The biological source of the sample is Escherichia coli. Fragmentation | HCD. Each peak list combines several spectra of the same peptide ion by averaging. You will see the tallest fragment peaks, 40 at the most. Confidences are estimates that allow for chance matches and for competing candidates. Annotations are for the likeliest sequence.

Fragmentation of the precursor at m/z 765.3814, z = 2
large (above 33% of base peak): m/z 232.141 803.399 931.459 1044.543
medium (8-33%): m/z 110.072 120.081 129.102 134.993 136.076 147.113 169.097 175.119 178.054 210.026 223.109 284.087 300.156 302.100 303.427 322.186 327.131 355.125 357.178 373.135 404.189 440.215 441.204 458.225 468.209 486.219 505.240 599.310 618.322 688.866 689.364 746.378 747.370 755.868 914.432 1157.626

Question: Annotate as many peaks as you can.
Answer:
y1 +R 175.119
y2 +G 232.141
y4 +GN[Deamidated] 404.189
y5 +T 505.240
y6 +L 618.322
y7 +A 689.364
y8 +G 746.378
y9 +G 803.399
y10 +Q 931.459
y11 +L 1044.543
y12 +L 1157.626
b3 +EGD 302.100
b4 +A 373.135
b5 +L 486.219
b6 +L 599.310
y10-17 914.432
b3-18 284.087
b4-18 355.125
b5-18 468.209
a5 458.225
DAL internal 300.156
GDAL internal 357.178

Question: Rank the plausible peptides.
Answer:
1) EGDALLQGGALTGN[Deamidated]GR	0.99

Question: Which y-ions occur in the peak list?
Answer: y1, y2, y4, y5, y6, y7, y8, y9, y10, y11 and y12.

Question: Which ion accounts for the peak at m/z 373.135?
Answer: Assignment for m/z 373.135: b4, i.e. the first 4 residues (EGDA), charge 1+.

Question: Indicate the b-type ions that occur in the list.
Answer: b3, b4, b5 and b6.